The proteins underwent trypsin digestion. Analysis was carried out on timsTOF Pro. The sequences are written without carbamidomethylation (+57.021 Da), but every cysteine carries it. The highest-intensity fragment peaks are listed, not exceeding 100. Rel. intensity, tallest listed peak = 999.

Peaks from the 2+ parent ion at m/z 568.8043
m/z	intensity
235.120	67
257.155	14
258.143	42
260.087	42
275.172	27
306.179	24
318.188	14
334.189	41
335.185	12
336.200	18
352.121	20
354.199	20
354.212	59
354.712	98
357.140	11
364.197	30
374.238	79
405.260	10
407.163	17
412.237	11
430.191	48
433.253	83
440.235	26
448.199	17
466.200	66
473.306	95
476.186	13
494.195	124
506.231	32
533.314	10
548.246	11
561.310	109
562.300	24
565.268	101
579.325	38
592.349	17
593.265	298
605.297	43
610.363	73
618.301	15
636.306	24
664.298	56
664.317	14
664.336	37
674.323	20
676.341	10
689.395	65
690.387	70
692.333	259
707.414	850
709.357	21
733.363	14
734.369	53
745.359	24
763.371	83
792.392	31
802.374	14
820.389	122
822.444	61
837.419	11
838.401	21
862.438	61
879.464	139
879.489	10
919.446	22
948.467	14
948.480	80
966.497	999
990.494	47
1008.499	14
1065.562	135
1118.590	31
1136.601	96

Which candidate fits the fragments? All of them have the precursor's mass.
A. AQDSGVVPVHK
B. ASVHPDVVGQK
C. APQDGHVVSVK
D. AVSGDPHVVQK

D, that is, AVSGDPHVVQK. Tally of matched b and y ions: 2 for A, 7 for B, 2 for C and 17 for D.

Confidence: 0.99
Fragment annotation: y9 at 966.497 | y6 at 707.414 | y8 at 879.464 | y10 at 1065.562 | internal PHVVQ at 561.310 | precursor at 1136.601 | y4 at 473.306 | b8 at 763.371 | internal PHVV at 433.253 | y9-H2O at 948.480 | y3 at 374.238 | y5 at 610.363 | y6-NH3 at 690.387 | y7 at 822.444 | b9 at 862.438 | y6 2+ at 354.212 | b7 at 664.298 | b5 at 430.191 | b10 at 990.494 | b3 at 258.143 | internal SGD at 260.087 | y2 at 275.172 | y8 2+ at 440.235 | a7 at 636.306 | b8-H2O at 745.359 | internal HVV at 336.200 | internal GDPH at 407.163 | internal SGDP at 357.140